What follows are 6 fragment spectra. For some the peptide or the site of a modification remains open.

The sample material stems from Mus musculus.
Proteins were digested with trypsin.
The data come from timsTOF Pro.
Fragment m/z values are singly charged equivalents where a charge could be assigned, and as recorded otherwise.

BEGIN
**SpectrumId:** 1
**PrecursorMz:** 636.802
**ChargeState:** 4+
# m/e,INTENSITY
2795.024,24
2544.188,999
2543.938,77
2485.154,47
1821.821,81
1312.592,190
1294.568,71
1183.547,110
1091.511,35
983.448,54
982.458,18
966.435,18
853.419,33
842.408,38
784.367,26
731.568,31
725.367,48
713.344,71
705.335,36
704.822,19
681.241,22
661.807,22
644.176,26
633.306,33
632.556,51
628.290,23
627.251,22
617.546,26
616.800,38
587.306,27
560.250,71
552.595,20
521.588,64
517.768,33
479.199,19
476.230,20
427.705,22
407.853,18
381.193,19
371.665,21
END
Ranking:
1. RPFWHEEHIEGGHSNTDRPSR (confidence 90%)
Intensity explained: 67%
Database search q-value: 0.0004
Fragment assignments: 521.588 (y14^3+) | 560.250 (b8^2+) | 587.306 (b4) | 616.800 (b9^2+) | 632.556 (precursor-NH3^4+) | 704.822 (y13-NH3^2+) | 713.344 (y13^2+) | 853.419 (b6) | 982.458 (b7) | 1183.547 (y11) | 1294.568 (y12-H2O) | 1312.592 (y12) | 2544.188 (precursor)

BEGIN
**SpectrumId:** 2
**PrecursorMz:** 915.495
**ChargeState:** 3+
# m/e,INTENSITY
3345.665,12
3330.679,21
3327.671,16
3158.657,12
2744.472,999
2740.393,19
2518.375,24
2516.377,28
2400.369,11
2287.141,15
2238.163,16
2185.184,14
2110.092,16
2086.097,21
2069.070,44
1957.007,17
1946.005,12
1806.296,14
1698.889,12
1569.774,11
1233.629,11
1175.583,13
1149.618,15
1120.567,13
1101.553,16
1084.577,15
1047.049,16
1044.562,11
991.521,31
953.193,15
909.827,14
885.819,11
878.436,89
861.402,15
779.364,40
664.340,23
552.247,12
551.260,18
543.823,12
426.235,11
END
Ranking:
1. LDAFLVLEQLRC[+57.0215]NGVLEGIRIC[+57.0215]R (confidence 60%)
Fragment assignments: 909.827 (precursor-NH3^3+) | 1084.577 (y18-NH3^2+) | 1149.618 (y19^2+) | 1698.889 (y14-NH3) | 2069.070 (y17-NH3) | 2086.097 (y17) | 2185.184 (y18) | 2516.377 (y21) | 2744.472 (precursor)

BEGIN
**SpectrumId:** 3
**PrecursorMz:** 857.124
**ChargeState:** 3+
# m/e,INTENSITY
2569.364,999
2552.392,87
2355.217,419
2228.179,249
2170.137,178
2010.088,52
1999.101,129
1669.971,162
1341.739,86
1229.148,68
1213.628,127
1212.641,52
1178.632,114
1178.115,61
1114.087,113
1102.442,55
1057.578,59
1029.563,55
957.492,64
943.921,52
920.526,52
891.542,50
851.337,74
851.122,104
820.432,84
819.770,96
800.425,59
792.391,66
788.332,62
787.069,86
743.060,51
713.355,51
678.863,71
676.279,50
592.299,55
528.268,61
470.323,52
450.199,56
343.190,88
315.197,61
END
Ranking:
1. LTGAGGGGC[+57.0215]GITLLKPGLEQATVEAAK (confidence 90%)
Intensity explained: 53%
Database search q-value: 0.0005
Fragment assignments: 678.863 (b15^2+) | 788.332 (b10) | 800.425 (y8-NH3) | 851.122 (precursor-H2O^3+) | 1114.087 (y23^2+) | 1178.115 (y25^2+) | 1213.628 (y12) | 1341.739 (y13) | 1999.101 (y19) | 2170.137 (y22) | 2355.217 (y25) | 2569.364 (precursor)

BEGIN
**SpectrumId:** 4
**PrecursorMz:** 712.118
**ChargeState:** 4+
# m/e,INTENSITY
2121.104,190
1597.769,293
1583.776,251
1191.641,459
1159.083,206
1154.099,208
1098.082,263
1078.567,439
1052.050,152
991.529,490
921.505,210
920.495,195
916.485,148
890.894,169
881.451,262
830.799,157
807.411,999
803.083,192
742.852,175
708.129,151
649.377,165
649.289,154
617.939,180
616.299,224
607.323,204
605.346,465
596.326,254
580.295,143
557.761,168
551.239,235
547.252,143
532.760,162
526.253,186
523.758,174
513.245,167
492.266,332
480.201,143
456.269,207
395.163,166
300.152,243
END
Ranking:
1. KEEM[+15.9949]HYKAVHNTAVLFLQNGPGFAK (confidence 35%)
Fragment assignments: 557.761 (b9-H2O^2+) | 596.326 (y11^2+) | 742.852 (b12^2+) | 1078.567 (y10) | 1191.641 (y11)

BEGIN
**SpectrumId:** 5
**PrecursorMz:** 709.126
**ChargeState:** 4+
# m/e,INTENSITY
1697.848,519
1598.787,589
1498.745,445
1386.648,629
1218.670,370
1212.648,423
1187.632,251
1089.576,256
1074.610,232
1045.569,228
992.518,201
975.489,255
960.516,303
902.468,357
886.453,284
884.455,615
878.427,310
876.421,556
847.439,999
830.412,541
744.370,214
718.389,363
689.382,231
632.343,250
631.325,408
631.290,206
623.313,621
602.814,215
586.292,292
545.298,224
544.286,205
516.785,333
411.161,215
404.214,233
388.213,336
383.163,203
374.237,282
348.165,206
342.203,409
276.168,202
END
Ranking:
1. QHVGKGVVNFAVVITDGHVTGSPC[+57.0215]GGIK (confidence 90%)
Intensity explained: 28%
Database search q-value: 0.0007
Fragment assignments: 348.165 (b3-NH3) | 374.237 (y4) | 411.161 (internal TDGH) | 631.325 (y6) | 689.382 (b7-NH3) | 876.421 (y9) | 884.455 (y18^2+) | 902.468 (y27^3+) | 975.489 (y10) | 1218.670 (b12-H2O) | 1498.745 (y15)

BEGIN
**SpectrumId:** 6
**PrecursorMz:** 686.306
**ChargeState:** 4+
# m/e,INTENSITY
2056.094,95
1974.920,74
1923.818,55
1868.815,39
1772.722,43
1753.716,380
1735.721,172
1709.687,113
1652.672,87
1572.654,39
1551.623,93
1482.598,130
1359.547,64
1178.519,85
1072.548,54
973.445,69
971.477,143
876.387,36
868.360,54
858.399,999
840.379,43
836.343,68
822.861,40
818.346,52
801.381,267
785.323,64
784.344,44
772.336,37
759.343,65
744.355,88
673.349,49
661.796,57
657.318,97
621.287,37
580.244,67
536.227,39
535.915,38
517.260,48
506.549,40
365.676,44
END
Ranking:
1. AWHPEHFLC[+57.0215]SGC[+57.0215]STTLGGSSFFEK (confidence 90%)
Intensity explained: 66%
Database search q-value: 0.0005
Fragment assignments: 621.287 (b5) | 657.318 (y5) | 661.796 (b11^2+) | 744.355 (y6) | 784.344 (y7-NH3) | 785.323 (b13^2+) | 801.381 (y7) | 840.379 (y8-H2O) | 858.399 (y8) | 971.477 (y9) | 1072.548 (y10) | 1178.519 (b9) | 1482.598 (b12) | 1551.623 (b13-H2O) | 1652.672 (b14-H2O) | 1753.716 (b15-H2O) | 1923.818 (b17-H2O)